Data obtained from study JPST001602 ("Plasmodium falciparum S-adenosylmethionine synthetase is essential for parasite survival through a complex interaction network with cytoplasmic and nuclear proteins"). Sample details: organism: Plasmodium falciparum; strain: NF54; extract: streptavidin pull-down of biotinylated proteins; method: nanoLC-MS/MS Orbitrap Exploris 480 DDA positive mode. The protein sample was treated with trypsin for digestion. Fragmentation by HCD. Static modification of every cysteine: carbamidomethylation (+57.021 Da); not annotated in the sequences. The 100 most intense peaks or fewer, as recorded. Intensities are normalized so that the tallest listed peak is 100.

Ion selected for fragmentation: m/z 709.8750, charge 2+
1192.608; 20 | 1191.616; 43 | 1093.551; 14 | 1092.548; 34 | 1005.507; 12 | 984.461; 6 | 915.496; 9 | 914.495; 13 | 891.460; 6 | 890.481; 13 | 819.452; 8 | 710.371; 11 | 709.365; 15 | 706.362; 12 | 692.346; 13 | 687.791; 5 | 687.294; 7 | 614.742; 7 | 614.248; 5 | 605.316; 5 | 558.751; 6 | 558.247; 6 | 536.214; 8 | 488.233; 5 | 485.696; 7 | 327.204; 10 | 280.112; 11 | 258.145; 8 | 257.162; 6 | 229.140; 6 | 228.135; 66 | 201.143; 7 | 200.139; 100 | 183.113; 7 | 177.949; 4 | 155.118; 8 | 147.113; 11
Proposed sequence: NIVSDALTSEEIK
Confidence: very high
Other contenders: none in contention
Mods: none | Precursor mass error: +3.8 ppm | Explained intensity: 64% | Bonds covered: 8 of 12 | Order not shown by the fragments: N1-I2, S9-I12
Annotation:
m/z 147.11: y1
m/z 200.14: a2
m/z 201.14: a2 13C
m/z 228.14: b2
m/z 229.14: b2 13C
m/z 327.20: b3
m/z 605.32: y5
m/z 706.36: y6
m/z 819.45: y7
m/z 890.48: y8
m/z 1005.51: y9
m/z 1092.55: y10
m/z 1093.55: y10 13C
m/z 1191.62: y11